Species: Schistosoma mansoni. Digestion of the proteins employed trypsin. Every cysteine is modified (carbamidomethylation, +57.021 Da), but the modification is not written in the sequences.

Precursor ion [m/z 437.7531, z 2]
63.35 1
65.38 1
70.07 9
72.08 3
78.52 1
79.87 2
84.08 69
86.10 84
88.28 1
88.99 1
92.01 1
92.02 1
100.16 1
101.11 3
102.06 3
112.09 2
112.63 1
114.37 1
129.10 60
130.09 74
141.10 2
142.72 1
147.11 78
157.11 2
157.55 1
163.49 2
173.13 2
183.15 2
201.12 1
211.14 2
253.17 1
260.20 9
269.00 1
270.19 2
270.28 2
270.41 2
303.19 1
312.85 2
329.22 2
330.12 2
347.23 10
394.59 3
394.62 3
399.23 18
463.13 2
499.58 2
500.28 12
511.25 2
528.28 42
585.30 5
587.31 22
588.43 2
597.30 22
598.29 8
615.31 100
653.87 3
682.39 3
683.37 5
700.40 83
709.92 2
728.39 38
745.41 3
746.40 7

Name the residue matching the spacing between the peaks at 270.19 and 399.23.
The gap equals 129.04 and corresponds to glutamate (E), which has a residue mass of 129.04.

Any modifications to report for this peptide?
The answer is no.

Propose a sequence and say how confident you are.
RLEESLK
Confidence in the match: almost certain, 99%

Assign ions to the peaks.
84.08 Imm-K-NH3 | 86.10 Imm-L/I | 101.11 Imm-K | 102.06 Imm-E | 112.09 Imm-R-NH3 | 129.10 y1-H2O | 130.09 y1-NH3 | 147.11 y1 | 173.13 internal SL-CO | 201.12 internal SL | 253.17 b2-NH3 | 260.20 y2 | 270.19 b2 | 329.22 y3-H2O | 347.23 y3 | 399.23 b3 | 500.28 a4 | 511.25 b4-NH3 | 528.28 b4 | 587.31 a5 | 597.30 b5-H2O | 598.29 b5-NH3 | 615.31 b5 | 700.40 a6 | 728.39 b6